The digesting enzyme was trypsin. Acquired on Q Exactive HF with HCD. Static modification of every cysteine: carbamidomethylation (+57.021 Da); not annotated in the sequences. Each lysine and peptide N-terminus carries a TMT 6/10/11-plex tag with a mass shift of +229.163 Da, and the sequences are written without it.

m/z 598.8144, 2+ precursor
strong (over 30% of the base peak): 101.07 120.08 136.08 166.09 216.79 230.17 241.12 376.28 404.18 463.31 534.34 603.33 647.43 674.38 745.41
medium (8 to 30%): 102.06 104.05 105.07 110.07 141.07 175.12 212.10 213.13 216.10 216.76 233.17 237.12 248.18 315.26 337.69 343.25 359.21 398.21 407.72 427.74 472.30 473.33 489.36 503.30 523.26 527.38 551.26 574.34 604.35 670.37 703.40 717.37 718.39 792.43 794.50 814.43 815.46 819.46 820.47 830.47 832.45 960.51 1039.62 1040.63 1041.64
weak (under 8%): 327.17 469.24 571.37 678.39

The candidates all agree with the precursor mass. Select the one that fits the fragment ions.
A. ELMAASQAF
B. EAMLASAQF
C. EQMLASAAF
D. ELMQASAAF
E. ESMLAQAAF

A

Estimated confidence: 0.99
What each peak is: 101.07 imm Q | 102.06 imm E | 104.05 imm M | 120.08 imm F | 166.09 y1 | 230.17 whole tag | 237.12 y2 | 359.21 b1 | 472.30 b2 | 523.26 y5 | 603.33 b3 | 674.38 b4 | 745.41 b5 | 814.43 b6-H2O | 832.45 b6 | 960.51 b7